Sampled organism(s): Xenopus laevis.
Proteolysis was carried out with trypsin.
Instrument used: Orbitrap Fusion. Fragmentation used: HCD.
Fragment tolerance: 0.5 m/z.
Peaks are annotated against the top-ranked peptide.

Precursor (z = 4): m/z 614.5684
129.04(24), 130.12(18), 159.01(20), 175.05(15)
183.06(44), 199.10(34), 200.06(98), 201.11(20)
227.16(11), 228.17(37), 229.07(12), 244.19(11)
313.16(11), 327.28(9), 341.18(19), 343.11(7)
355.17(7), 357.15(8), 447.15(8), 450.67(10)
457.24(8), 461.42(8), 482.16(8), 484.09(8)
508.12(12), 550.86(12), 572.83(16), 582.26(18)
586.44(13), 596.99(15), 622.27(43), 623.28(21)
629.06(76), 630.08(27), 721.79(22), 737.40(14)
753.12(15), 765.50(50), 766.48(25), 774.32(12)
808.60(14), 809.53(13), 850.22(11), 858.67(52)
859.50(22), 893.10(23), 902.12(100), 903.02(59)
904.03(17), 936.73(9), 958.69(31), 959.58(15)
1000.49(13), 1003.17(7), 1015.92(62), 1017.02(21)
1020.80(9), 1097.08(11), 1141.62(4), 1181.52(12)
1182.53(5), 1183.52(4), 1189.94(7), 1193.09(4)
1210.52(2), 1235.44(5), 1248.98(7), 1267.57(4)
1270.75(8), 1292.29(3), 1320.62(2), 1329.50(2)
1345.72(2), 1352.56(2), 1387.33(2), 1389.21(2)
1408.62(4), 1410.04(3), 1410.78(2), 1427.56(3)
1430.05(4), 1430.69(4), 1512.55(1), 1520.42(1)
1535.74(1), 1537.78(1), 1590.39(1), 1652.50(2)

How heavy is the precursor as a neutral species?
2454.244 Da, obtained as 4 × (m/z − 1.00728).

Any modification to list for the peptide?
None.

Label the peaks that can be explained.
159.01 -> imm(W); 175.05 -> y1; 183.06 -> b2-NH3; 200.06 -> b2; 244.19 -> y2-H2O; 313.16 -> b3; 327.28 -> b6++; 572.83 -> y15+++; 622.27 -> y6; 623.28 -> y6 13C; 629.06 -> y11++; 721.79 -> y13++; 737.40 -> y7; 765.50 -> y14++; 850.22 -> y8; 858.67 -> y15++; 893.10 -> y16-H2O++; 902.12 -> y16++; 958.69 -> y17++; 1015.92 -> y18++; 1181.52 -> b11-H2O; 1193.09 -> y21++

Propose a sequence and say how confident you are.
AQIINISWSADHRIIDGATMSR (prob. 99%)

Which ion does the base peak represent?
The peak at m/z 902.12 is assigned to y16++, which represents the last 16 residues (SWSADHRIIDGATMSR), charge 2+.